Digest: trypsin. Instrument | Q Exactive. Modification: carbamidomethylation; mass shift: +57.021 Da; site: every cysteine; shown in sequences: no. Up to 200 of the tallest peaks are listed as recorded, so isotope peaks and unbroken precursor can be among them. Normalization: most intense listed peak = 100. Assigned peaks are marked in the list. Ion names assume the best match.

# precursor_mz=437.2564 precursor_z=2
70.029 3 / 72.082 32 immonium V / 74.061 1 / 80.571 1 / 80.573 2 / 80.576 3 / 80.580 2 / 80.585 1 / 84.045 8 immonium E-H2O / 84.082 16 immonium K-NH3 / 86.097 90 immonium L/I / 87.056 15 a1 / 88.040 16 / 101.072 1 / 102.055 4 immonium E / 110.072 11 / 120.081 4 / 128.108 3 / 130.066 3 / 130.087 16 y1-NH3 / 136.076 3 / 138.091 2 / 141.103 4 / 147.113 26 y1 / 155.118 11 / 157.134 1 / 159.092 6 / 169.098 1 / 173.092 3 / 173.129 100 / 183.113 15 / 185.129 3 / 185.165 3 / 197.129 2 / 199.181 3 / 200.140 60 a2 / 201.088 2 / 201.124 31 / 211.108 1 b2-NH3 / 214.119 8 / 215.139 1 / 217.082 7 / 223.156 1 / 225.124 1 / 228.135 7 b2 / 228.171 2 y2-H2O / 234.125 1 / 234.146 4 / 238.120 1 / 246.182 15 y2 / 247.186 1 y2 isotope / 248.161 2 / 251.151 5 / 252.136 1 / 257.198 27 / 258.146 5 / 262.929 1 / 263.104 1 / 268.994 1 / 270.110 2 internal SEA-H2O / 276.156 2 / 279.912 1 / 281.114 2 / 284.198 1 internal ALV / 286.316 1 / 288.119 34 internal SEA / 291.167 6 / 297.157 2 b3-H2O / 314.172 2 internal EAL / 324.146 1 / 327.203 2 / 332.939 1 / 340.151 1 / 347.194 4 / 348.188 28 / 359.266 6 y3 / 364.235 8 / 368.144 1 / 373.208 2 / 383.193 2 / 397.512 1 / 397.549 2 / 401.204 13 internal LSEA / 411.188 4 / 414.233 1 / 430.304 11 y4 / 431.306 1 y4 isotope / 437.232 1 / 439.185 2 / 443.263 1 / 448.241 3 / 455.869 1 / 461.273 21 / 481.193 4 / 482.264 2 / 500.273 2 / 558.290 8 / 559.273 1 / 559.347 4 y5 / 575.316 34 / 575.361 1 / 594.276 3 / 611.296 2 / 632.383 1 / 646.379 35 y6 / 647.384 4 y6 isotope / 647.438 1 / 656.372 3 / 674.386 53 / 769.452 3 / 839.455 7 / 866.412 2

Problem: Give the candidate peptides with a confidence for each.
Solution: NLSEALVK 99%

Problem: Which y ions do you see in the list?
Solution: y1, y2, y3, y4, y5 and y6.

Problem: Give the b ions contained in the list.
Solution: b2.

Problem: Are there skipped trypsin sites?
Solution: It has none.

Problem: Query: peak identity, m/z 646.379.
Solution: Assignment for m/z 646.379: y6, i.e. the last 6 residues (SEALVK), charge 1+.